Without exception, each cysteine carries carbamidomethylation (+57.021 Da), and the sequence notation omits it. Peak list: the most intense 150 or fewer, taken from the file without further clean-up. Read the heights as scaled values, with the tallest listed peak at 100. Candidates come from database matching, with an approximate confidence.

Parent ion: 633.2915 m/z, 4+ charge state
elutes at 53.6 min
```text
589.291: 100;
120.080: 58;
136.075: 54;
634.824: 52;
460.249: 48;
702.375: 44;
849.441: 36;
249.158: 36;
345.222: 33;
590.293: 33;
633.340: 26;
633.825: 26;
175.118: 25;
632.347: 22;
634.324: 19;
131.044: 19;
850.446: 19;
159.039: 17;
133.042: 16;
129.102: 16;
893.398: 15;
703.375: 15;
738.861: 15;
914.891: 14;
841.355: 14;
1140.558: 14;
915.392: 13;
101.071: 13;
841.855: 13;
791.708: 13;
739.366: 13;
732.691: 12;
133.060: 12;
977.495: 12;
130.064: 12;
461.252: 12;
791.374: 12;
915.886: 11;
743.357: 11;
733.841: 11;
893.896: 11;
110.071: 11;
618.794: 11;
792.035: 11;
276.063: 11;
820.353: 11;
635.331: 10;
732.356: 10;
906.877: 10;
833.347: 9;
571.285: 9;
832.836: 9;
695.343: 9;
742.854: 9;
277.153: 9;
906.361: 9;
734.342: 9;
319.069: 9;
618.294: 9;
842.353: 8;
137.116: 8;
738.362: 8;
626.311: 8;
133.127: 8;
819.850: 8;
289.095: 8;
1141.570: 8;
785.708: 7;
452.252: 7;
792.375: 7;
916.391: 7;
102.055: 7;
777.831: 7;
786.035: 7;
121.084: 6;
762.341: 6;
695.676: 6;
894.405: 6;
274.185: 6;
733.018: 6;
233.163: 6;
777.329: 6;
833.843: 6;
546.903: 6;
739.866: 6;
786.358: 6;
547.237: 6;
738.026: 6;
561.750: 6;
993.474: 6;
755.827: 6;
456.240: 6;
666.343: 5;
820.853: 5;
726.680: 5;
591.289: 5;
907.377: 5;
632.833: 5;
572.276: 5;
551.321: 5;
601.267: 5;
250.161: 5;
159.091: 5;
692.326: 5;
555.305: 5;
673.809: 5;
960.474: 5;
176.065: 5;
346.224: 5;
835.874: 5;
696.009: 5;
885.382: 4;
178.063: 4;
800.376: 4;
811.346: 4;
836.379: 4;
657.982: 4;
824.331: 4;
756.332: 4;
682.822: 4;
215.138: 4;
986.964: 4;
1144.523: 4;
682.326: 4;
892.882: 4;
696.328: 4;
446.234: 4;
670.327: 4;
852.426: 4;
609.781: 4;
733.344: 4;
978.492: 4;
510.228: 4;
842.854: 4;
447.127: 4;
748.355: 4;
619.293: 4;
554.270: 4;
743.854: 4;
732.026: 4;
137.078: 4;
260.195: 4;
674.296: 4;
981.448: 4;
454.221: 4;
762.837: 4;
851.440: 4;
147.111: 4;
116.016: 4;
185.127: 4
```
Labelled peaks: 175.118: y1+ +R, 274.185: y2+ +V, 345.222: y3+ +A, 460.249: y4+ +D, 589.291: y5+ +E, 702.375: y6+ +L, 849.441: y7+ +F, 977.495: y8+ +Q, 1140.558: y9+ +Y, 695.343: y17+++, 738.026: y18+++ +Q, 791.374: y19+++ +C, 159.039: b1+ +(+43.01)-D, 319.069: b2+ +C, 447.127: b3+ +Q, 777.329: b12++, 841.355: b13++ +Q, 914.891: b14++ +F, 571.285: y5-H2O+, 960.474: y8-NH3+, 832.836: b13-NH3++, 131.044: a1+, 289.095: internal CQ, 101.071: imm Q, 102.055: imm E, 110.071: imm H, 120.080: imm F, 133.042: imm C(cam), 136.075: imm Y, 121.084: imm F M+1, 137.078: imm Y M+1, 346.224: y3+ M+1, 461.252: y4+ M+1, 590.293: y5+ M+1, 695.676: y17+++ M+1, 696.009: y17+++ M+2, 703.375: y6+ M+1, 738.362: y18+++ M+1, 777.831: b12++ M+1, 791.708: y19+++ M+1, 792.035: y19+++ M+2, 792.375: y19+++ M+3, 841.855: b13++ M+1, 842.353: b13++ M+2, 842.854: b13++ M+3, 850.446: y7+ M+1, 915.392: b14++ M+1, 915.886: b14++ M+2, 916.391: b14++ M+3, 978.492: y8+ M+1, 1141.570: y9+ M+1
Top hit: (+43.01)-DCQLNAHKDHQYQFLEDAVR (99%)
Modified residues: carbamylation on the N-terminus | Monoisotopic mass: 2529.1455 Da | Explained intensity: 52% | Protein match: Transcription intermediary factor 1-beta (TRIM28, Q13263) | Protein positions: 231-250

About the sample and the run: Derived from Homo sapiens. Recorded for this sample: extract: whole proteome; method: triplex SILAC (light/medium/heavy), basic reversed-phase fractionation, Q Exactive; silac mix: light lenalidomide 1 uM, medium lenalidomide 10 uM, heavy DMSO; fraction: 23. Protease used: trypsin. Precursor fragmentation: HCD.